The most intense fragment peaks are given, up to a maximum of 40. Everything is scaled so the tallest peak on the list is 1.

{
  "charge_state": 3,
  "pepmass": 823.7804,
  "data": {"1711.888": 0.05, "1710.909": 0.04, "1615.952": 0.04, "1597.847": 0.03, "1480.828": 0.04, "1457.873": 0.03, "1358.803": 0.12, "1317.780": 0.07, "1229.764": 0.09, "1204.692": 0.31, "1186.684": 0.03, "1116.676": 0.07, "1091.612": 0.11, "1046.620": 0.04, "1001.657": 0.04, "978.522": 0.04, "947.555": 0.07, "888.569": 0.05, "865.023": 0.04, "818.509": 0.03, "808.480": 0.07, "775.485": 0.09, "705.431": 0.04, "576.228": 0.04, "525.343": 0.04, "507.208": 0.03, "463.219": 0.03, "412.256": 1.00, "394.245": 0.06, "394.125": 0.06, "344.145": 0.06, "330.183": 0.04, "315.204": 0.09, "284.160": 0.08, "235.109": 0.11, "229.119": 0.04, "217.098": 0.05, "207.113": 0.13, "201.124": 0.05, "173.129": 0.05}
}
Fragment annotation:
412.256,y4
207.113,a2
1358.803,y12
235.109,b2
775.485,y7
1229.764,y11
315.204,y3
1116.676,y10
808.480,y15++
394.125,internal DDY
394.245,y4-H2O
344.145,internal LDD
888.569,y8
201.124,y2-NH3
217.098,b2-H2O
330.183,b3-H2O
865.023,y16++
525.343,y5
229.119,internal LD
1001.657,y9
1615.952,y15
463.219,b4
507.208,internal LDDY
1457.873,y13
Possible peptides:
- FSLDDYLGTVELDLLHLIPPAK (very strong)
PTMs: none
Elemental formula: C116H181N25O34
Calculated monoisotopic mass: 2468.3203 Da
Precursor mass error: -0.4 ppm
Intensity explained: 70%
Bonds covered: 14 of 21
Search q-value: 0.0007
Protein's organism: Danio rerio
Order not fixed by the main ion series: F1-S2, L3-D4, D5-Y6, G8-T9, H16-L17, P20-K22

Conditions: The sample was obtained from Danio rerio. Recorded for this sample: material: regenerating mandible tissue. The proteins had been digested by trypsin. Acquisition instrument: Q Exactive HF. Charge deconvolution was applied to those fragments whose charge was readable.